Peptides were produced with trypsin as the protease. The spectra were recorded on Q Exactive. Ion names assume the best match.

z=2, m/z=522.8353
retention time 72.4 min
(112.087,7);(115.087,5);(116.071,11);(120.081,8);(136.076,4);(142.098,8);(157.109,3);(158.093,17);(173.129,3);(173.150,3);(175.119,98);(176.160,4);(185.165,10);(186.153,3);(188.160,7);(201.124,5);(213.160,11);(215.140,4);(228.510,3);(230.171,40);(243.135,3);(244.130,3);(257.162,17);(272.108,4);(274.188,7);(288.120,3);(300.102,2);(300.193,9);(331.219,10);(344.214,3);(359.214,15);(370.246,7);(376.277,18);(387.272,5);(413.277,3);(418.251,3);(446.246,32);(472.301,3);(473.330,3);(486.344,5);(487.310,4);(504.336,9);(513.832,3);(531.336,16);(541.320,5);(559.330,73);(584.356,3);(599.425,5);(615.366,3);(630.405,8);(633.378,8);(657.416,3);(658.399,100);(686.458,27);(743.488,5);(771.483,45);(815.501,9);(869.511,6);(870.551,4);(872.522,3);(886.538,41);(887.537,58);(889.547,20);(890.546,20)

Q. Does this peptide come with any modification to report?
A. Yes, the peptide has a TMT 6/10/11-plex tag on the N-terminus.

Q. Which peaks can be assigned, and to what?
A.
175.119  y1
274.188  y2
387.272  y3
486.344  y4
599.425  y5
686.458  y6
359.214  b1
446.246  b2
559.330  b3
658.399  b4
771.483  b5
870.551  b6
157.109  y1-H2O
158.093  y1-NH3
257.162  y2-NH3
370.246  y3-NH3
541.320  b3-H2O
331.219  a1
418.251  a2
531.336  a3
630.405  a4
743.488  a5
513.832  prec-H2O++
173.129  internal-SI-CO
185.165  internal-IV-CO
201.124  internal-SI
213.160  internal-IV
300.193  internal-SIV
413.277  internal-SIVL
112.087  imm. R-NH3
230.171  intact tag

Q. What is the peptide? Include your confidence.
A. [TMT6plex]-ESIVLVR 0.99

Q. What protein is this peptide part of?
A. Aspartate--tRNA ligase, cytoplasmic (DPS1, P04802), residues 163 to 169.

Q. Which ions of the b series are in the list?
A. b1, b2, b3, b4, b5 and b6.